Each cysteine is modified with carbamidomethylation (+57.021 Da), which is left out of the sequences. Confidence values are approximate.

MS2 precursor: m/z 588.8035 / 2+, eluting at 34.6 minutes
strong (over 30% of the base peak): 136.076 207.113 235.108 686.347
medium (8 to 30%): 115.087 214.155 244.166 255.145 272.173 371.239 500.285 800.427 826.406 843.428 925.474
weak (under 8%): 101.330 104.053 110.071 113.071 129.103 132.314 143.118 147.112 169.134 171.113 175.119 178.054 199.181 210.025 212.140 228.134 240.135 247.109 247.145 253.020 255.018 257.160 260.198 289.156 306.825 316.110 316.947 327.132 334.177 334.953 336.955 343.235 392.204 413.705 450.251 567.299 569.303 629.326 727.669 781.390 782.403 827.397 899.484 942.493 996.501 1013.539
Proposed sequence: YAVR(+0.98)GEEVPR (confidence 90%)
Chemical formula: C51H81N15O17; Calculated monoisotopic mass: 1175.5935 Da; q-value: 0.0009; Measured neutral mass: 1175.592 Da; Order not shown by the fragments: none
Labelled peaks: 136.076 immonium Y, 143.118 AV-CO internal, 171.113 AV internal, 175.119 y1, 207.113 a2, 235.108 b2, 255.145 y2-NH3, 257.160 VR(+0.98) internal, 272.173 y2, 334.177 b3, 371.239 y3, 413.705 y7-NH3++, 500.285 y4, 629.326 y5, 686.347 y6, 826.406 y7-NH3, 843.428 y7, 925.474 y8-NH3, 942.493 y8, 996.501 y9-NH3, 1013.539 y9

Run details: Protease: trypsin. Spectra from Q Exactive, fragmentation method HCD.